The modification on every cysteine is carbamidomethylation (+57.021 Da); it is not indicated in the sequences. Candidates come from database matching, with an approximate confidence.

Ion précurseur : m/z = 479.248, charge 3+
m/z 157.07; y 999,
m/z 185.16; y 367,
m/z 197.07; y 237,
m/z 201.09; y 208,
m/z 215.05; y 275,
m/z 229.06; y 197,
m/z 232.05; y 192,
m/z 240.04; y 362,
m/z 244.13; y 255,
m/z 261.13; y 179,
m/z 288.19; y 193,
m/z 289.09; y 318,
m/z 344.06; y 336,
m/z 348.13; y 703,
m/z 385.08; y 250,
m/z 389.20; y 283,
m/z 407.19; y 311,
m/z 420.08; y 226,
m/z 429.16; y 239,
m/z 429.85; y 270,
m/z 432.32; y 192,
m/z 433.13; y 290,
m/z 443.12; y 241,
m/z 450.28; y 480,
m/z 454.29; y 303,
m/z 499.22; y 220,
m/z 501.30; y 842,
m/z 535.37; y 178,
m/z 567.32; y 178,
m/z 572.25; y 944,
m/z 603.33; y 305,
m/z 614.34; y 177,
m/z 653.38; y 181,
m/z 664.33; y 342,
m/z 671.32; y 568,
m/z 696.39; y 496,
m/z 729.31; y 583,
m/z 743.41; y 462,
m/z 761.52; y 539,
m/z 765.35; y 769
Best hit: HSTFVVTEQYPK, firm, 99%
Mods: none
Calculated monoisotopic mass: 1434.7143 Da
Intensity explained: 28%
Backbone bonds with an ion: 6 of 11
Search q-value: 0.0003
Measured neutral mass: 1434.722 Da
Order not shown by the fragments: H1-V5, P11-K12
Assigned peaks: a2 = 197.07, y2 = 244.13, y3-H2O = 389.20, y3 = 407.19, y7++ = 433.13, y4 = 535.37, b5 = 572.25, y5 = 664.33, b6 = 671.32, y6 = 765.35

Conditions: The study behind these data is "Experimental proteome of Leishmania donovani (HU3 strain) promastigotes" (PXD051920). Sampled organism(s): Leishmania donovani. Recorded for this sample: strain: HU3; material: promastigote cells; time: mid-logarithmic growth phase; medium: RPMI with 10% fetal bovine serum and hemin. Proteins were cut into peptides with trypsin. The instrument in this experiment was LTQ Orbitrap Velos. Fragment m/z values are accurate only to about 0.5.